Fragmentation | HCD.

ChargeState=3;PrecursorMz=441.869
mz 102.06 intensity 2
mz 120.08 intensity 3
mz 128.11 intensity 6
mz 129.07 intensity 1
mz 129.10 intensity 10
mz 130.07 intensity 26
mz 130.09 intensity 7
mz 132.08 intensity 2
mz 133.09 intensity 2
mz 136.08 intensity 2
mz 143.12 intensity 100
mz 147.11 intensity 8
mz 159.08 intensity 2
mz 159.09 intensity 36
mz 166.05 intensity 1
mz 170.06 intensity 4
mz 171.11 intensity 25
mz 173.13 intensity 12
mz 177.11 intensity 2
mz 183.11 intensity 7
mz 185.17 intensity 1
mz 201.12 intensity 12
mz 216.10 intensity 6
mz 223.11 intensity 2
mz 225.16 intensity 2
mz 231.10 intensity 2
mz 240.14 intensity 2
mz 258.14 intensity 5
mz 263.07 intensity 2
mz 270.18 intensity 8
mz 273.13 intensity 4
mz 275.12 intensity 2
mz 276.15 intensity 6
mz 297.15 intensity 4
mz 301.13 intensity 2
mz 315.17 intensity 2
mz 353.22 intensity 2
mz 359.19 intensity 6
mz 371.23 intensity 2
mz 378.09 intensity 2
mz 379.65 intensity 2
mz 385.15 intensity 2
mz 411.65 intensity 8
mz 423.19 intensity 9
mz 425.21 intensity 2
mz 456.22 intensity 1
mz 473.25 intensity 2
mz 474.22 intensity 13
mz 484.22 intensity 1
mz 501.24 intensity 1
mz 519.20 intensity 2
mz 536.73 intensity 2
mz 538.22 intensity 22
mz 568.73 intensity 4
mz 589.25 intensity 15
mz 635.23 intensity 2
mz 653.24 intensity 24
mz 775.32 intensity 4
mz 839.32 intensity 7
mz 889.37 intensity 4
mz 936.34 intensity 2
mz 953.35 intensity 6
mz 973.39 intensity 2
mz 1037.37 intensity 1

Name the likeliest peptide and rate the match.
GIVTNWDDM(ox)EK, 99%

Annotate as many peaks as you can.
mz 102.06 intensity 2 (E immonium)
mz 120.08 intensity 3 (none)
mz 128.11 intensity 6 (none)
mz 129.07 intensity 1 (none)
mz 129.10 intensity 10 (y1-H2O+)
mz 130.07 intensity 26 (none)
mz 130.09 intensity 7 (y1-NH3+)
mz 132.08 intensity 2 (none)
mz 133.09 intensity 2 (none)
mz 136.08 intensity 2 (none)
mz 143.12 intensity 100 (a2+)
mz 147.11 intensity 8 (y1+)
mz 159.08 intensity 2 (none)
mz 159.09 intensity 36 (W immonium)
mz 166.05 intensity 1 (none)
mz 170.06 intensity 4 (none)
mz 171.11 intensity 25 (b2+)
mz 173.13 intensity 12 (int VT-CO)
mz 177.11 intensity 2 (none)
mz 183.11 intensity 7 (int VT-H2O)
mz 185.17 intensity 1 (none)
mz 201.12 intensity 12 (int VT)
mz 216.10 intensity 6 (int TN)
mz 223.11 intensity 2 (none)
mz 225.16 intensity 2 (none)
mz 231.10 intensity 2 (none)
mz 240.14 intensity 2 (none)
mz 258.14 intensity 5 (y2-H2O+)
mz 263.07 intensity 2 (int DM(ox))
mz 270.18 intensity 8 (b3+)
mz 273.13 intensity 4 (int NW-CO)
mz 275.12 intensity 2 (none)
mz 276.15 intensity 6 (y2+)
mz 297.15 intensity 4 (int VTN-H2O)
mz 301.13 intensity 2 (int NW)
mz 315.17 intensity 2 (int VTN)
mz 353.22 intensity 2 (b4-H2O+)
mz 359.19 intensity 6 (y3-CH4SO+)
mz 371.23 intensity 2 (b4+)
mz 378.09 intensity 2 (int DDM(ox))
mz 379.65 intensity 2 (none)
mz 385.15 intensity 2 (none)
mz 411.65 intensity 8 (y6-NH3++)
mz 423.19 intensity 9 (y3+)
mz 425.21 intensity 2 (none)
mz 456.22 intensity 1 (none)
mz 473.25 intensity 2 (none)
mz 474.22 intensity 13 (y4-CH4SO+)
mz 484.22 intensity 1 (none)
mz 501.24 intensity 1 (int VTNW)
mz 519.20 intensity 2 (y8-NH3++)
mz 536.73 intensity 2 (none)
mz 538.22 intensity 22 (y4+)
mz 568.73 intensity 4 (y9-NH3++)
mz 589.25 intensity 15 (y5-CH4SO+)
mz 635.23 intensity 2 (y5-H2O+)
mz 653.24 intensity 24 (y5+)
mz 775.32 intensity 4 (y6-CH4SO+)
mz 839.32 intensity 7 (y6+)
mz 889.37 intensity 4 (y7-CH4SO+)
mz 936.34 intensity 2 (y7-NH3+)
mz 953.35 intensity 6 (y7+)
mz 973.39 intensity 2 (none)
mz 1037.37 intensity 1 (y8-NH3+)

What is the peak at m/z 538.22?
The peak at m/z 538.22 belongs to y4+, i.e. the last 4 residues (DMEK), charge 1+.

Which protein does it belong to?
Actin, cytoplasmic 2 (ACTG1, P63261), residues 74 to 84 (not unique: other genes encoding it, 1).